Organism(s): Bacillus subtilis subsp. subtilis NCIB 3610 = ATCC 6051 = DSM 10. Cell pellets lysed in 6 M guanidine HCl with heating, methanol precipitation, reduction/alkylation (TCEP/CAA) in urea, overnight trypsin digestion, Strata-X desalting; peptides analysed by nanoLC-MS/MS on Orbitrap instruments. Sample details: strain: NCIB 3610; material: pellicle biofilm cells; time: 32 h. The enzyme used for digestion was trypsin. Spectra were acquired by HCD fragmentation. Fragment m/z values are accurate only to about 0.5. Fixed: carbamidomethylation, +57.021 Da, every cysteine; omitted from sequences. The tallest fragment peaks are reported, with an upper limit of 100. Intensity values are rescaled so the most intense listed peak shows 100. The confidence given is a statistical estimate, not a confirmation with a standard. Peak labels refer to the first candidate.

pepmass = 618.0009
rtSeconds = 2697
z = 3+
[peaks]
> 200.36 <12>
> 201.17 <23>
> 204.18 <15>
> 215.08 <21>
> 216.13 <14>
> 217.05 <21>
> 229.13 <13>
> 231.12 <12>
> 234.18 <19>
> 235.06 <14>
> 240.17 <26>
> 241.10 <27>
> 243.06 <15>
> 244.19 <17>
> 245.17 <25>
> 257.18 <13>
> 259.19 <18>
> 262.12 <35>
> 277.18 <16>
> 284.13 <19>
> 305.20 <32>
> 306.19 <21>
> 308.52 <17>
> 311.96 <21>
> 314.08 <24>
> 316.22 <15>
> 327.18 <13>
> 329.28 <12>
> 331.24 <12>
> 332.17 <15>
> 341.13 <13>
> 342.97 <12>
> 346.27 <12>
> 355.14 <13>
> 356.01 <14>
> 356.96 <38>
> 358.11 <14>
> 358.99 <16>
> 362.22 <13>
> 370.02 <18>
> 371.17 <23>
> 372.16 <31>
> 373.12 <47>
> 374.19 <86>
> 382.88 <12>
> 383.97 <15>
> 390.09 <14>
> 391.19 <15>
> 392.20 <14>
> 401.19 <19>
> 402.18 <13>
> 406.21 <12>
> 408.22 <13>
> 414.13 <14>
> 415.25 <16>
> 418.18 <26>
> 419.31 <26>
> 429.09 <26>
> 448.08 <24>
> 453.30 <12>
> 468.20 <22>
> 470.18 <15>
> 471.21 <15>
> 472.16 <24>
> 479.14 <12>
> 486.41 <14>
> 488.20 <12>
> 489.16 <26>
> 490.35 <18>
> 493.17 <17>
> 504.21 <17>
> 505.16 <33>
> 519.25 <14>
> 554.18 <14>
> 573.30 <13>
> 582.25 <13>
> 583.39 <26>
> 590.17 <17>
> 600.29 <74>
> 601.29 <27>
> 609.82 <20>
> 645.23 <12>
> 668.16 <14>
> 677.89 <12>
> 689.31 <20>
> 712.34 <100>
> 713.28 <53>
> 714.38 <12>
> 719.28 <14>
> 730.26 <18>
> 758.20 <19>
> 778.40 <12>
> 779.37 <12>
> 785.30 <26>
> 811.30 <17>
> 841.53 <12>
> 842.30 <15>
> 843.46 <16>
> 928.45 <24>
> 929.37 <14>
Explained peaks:
* 712.34 = y6
* 713.28 = y6 isotope
* 356.96 = y6++
* 928.45 = b9
* 468.20 = y4
* 284.13 = b3
* 234.18 = y2
* 811.30 = y7
* 929.37 = b9 isotope
* 355.14 = b4
* 841.53 = y15++
Assignment: AVIASKDDQIVPFSFSK
Confidence: 0.98
Elemental formula: C85H134N20O26 | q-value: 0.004 | Source protein: Putative hydrolase YdeN (ydeN, P96671) | Protein positions: 130-146 | Neutral mass: 1850.981 Da | Order not shown by the fragments: A1-V2, S5-Q9, P12-F13, S14-F15, S16-K17